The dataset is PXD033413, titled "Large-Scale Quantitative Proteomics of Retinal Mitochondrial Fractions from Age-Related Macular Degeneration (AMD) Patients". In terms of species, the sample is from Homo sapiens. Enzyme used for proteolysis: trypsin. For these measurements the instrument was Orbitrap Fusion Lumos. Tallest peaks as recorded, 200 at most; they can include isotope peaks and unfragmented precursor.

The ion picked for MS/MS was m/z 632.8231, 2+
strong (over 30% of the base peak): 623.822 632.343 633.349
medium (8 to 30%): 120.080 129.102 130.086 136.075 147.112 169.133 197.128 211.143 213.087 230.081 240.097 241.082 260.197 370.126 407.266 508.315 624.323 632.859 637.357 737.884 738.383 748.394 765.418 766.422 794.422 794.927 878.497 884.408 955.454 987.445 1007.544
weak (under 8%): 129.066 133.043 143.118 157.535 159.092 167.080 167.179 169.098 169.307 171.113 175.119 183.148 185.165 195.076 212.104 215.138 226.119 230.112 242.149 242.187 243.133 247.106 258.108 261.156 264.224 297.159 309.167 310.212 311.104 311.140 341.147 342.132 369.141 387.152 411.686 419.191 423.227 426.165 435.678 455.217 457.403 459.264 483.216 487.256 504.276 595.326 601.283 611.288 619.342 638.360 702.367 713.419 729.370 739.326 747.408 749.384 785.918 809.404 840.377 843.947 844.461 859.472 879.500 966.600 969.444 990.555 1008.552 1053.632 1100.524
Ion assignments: 120.080 imm(F), 129.102 y1-H2O, 130.086 y1-NH3, 147.112 y1, 215.138 EI-CO internal, 230.112 a2, 240.097 b2-H2O, 241.082 b2-NH3, 242.149 IQ internal, 242.187 y2-H2O, 243.133 EI internal, 258.108 b2, 260.197 y2, 369.141 b3-H2O, 370.126 b3-NH3, 387.152 b3, 407.266 y3, 504.276 y8++, 508.315 y4, 619.342 y5-H2O, 623.822 precursor-H2O++, 624.323 precursor-H2O++ isotope, 637.357 y5, 638.360 y5 isotope, 739.326 b6-H2O, 747.408 y6-H2O, 748.394 y6-NH3, 765.418 y6, 766.422 y6 isotope, 840.377 b7-H2O, 878.497 y7, 879.500 y7 isotope, 987.445 b8-H2O, 1007.544 y8, 1008.552 y8 isotope, 1100.524 b9-H2O
Sequence: QEEIQETFIK - high
Modified residues: none
Chemical formula: C56H89N13O20
Share of listed intensity explained: 43%
Bonds covered: 8 of 9
Protein: DmX-like protein 1 (DMXL1, Q9Y485)
Location: 2601-2610
Species: Homo sapiens